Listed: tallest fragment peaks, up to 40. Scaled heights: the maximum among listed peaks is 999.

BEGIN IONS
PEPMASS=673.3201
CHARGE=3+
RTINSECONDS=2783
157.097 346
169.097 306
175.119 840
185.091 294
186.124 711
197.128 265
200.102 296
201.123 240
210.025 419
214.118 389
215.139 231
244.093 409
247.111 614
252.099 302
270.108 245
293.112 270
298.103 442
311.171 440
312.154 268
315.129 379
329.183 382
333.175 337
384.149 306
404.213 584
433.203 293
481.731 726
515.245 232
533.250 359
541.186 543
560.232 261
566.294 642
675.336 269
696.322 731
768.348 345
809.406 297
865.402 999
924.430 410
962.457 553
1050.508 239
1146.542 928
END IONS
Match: NVSAGTQDVPSPPSDYVER (highly likely, 90%)
PTMs: none; Backbone bonds with an ion: 7 of 18; Protein match: Occludin (OCLN, Q16625); Organism: Homo sapiens; Measured neutral mass: 2016.938 Da
Explained peaks:
175.119: y(1)
186.124: a(2)
214.118: b(2)
312.154: int DVP
433.203: y(7)++
481.731: y(8)++
560.232: int PPSDY
566.294: y(4)
768.348: y(6)
865.402: y(7)
962.457: y(8)
1146.542: y(10)

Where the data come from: The sample under study is from Homo sapiens. The sample: strain: HEK-293; material: cells; method: Q Exactive shotgun LC-MS/MS. The digestion used trypsin. The fragments were produced by HCD.